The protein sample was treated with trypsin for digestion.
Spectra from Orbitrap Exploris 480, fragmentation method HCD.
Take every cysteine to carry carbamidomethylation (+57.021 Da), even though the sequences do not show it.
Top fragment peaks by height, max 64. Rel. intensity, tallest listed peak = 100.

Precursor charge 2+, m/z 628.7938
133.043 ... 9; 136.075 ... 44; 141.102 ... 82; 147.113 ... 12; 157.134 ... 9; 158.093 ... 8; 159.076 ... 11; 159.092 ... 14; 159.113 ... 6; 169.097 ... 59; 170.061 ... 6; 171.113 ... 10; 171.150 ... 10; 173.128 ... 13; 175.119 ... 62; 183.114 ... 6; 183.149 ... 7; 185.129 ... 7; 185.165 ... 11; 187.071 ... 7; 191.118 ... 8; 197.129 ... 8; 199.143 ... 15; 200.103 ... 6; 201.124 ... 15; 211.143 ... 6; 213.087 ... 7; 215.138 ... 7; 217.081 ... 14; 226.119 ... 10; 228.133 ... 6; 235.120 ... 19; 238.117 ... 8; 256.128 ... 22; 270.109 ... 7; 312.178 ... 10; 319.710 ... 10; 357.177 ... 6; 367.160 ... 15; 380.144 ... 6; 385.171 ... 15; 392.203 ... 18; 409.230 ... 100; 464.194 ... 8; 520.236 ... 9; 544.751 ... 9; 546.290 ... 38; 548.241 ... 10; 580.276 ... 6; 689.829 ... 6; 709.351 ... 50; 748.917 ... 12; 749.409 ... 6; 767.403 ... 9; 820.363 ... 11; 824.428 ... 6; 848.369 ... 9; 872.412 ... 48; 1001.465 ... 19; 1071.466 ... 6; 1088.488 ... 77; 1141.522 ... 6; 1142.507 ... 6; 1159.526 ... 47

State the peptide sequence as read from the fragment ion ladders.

Given a precursor m/z of 628.7938 and a charge of 2+, the neutral mass equals 1255.573 Da.

Reading the y ions from the C-terminus, with water plus a proton (19.018) as the start:
y1 175.119: +156.101 = R
y2 312.178: +137.059 = H
y3 409.230: +97.052 = P
y4 546.290: +137.060 = H
y5 709.351: +163.061 = Y
y6 872.412: +163.061 = Y
y7 1001.465: +129.053 = E
y8 1088.488: +87.023 = S
y9 1159.526: +71.038 = A
Interval from the last y ion to the full peptide (MH+): 97.05 = P

b series, read from the N-terminus, starting from a proton (1.007):
b2 169.097: +168.090 = perhaps A + P (order unknown)
b3 256.128: +87.031 = S
b4 385.171: +129.043 = E
b5 548.241: +163.070 = Y
b7 848.369: +300.128 = perhaps H + Y, or N + W (order unknown)
Remainder from the last b ion to MH+ minus water: 390.20 = an open gap

Result: PASEYYHPHR, 1255.573 Da (calculated).

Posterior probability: 99%
Peak annotations:
imm(Y) 136.075
a2 141.102
y1-17 158.093
int(AS) 159.076
b2 169.097
y1 175.119
int(SE) 217.081
a3 228.133
int(HP) 235.120
b3-18 238.117
b3 256.128
y2 312.178
a4 357.177
b4-18 367.160
int(SEY) 380.144
b4 385.171
y3-17 392.203
y3 409.230
int(YYH) 464.194
a5 520.236
y8(2+) 544.751
y4 546.290
b5 548.241
y9(2+) 580.276
y5 709.351
a7 820.363
b7 848.369
y6 872.412
y7 1001.465
y8-17 1071.466
y8 1088.488
y9-18 1141.522
y9-17 1142.507
y9 1159.526